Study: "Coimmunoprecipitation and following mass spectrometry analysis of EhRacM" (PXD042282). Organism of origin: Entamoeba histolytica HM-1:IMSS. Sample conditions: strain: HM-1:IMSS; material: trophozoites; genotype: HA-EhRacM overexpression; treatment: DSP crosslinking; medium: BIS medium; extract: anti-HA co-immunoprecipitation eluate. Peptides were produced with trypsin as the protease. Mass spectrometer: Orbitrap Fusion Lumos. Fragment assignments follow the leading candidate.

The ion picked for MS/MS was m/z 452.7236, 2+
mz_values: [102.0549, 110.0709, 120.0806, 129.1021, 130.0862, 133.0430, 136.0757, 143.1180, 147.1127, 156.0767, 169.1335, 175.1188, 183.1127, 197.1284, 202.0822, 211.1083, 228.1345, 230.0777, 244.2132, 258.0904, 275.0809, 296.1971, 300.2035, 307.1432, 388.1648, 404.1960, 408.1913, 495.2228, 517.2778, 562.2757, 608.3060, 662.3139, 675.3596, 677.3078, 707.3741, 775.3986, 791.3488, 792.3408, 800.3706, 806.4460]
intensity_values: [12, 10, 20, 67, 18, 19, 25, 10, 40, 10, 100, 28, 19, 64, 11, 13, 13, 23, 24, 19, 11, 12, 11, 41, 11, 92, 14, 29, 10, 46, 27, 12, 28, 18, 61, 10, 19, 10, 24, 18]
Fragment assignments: 129.1021 y1-H2O, 130.0862 y1-NH3, 133.0430 immonium C(cam), 147.1127 y1, 211.1083 b2-NH3, 228.1345 b2, 307.1432 y2, 388.1648 b3, 404.1960 y3, 517.2778 y4, 677.3078 y5, 791.3488 y6
What it could be: {"LNC(cam)LPC(cam)K": 0.99}
Elemental formula: C37H65N11O11S2; Theoretical neutral mass: 903.4306 Da; Mass error: +2.2 ppm; Explained intensity: 34%; Order not shown by the fragments: none